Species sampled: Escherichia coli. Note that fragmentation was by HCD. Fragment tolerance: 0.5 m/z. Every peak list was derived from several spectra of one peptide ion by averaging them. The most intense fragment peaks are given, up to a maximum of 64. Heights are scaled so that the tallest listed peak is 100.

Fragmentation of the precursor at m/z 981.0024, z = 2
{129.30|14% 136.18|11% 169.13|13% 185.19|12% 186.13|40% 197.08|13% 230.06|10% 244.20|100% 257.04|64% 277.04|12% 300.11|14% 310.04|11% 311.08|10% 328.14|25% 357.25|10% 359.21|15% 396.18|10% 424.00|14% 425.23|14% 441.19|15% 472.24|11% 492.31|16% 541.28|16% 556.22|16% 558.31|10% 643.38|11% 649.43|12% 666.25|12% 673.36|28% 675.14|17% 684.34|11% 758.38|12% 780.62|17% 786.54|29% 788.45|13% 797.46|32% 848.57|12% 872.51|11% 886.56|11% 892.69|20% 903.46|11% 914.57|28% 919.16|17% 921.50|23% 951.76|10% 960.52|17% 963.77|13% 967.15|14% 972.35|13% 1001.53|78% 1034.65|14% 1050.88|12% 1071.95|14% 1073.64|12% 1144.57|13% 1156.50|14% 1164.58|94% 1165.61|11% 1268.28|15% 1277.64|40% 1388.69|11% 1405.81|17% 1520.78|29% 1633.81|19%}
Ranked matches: {"GQAALDQLYSQLSNLDPK": 0.99}
Chemical formula: C85H137N23O30
Calculated mass: 1959.9902 Da
Marked peaks:
{129.30|14%[?] 136.18|11%[immonium Y] 169.13|13%[b2-NH3] 185.19|12%[?] 186.13|40%[b2] 197.08|13%[?] 230.06|10%[?] 244.20|100%[y2] 257.04|64%[b3] 277.04|12%[?] 300.11|14%[a4] 310.04|11%[?] 311.08|10%[?] 328.14|25%[b4] 357.25|10%[?] 359.21|15%[y3] 396.18|10%[?] 424.00|14%[?] 425.23|14%[?] 441.19|15%[b5] 472.24|11%[y4] 492.31|16%[?] 541.28|16%[?] 556.22|16%[b6] 558.31|10%[?] 643.38|11%[?] 649.43|12%[?] 666.25|12%[b7-H2O] 673.36|28%[y6] 675.14|17%[?] 684.34|11%[b7] 758.38|12%[?] 780.62|17%[?] 786.54|29%[y7] 788.45|13%[?] 797.46|32%[b8] 848.57|12%[?] 872.51|11%[?] 886.56|11%[?] 892.69|20%[?] 903.46|11%[?] 914.57|28%[y8] 919.16|17%[?] 921.50|23%[?] 951.76|10%[?] 960.52|17%[b9] 963.77|13%[?] 967.15|14%[?] 972.35|13%[precursor-H2O++] 1001.53|78%[y9] 1034.65|14%[?] 1050.88|12%[?] 1071.95|14%[?] 1073.64|12%[?] 1144.57|13%[?] 1156.50|14%[?] 1164.58|94%[y10] 1165.61|11%[y10 isotope] 1268.28|15%[?] 1277.64|40%[y11] 1388.69|11%[y12-NH3] 1405.81|17%[y12] 1520.78|29%[y13] 1633.81|19%[y14]}